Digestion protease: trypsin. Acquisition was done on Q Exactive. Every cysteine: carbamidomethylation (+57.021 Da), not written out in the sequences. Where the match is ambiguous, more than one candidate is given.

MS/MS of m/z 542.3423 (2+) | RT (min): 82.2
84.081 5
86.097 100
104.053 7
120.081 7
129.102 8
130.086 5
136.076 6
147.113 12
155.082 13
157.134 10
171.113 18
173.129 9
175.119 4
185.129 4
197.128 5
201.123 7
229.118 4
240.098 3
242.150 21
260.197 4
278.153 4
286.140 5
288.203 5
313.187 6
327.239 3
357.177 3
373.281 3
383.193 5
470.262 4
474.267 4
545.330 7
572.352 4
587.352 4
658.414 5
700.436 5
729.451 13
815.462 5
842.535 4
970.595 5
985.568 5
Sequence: IGAIAIGDLIK (almost certain)
Mass error: +0.1 ppm; Explained intensity: 71%; Bond coverage: 9 of 10; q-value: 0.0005; Termini: one end was not made by the enzyme
Peaks accounted for: 84.081 imm K-NH3 | 86.097 imm L/I | 129.102 y1-H2O | 130.086 y1-NH3 | 147.113 y1 | 157.134 AI-CO internal | 171.113 b2 | 185.129 AI internal | 201.123 DL-CO internal | 229.118 DL internal | 242.150 b3 | 260.197 y2 | 286.140 IGD internal | 313.187 GAIA internal | 357.177 AIGD internal | 373.281 y3 | 545.330 y5 | 658.414 y6 | 729.451 y7 | 842.535 y8 | 970.595 y10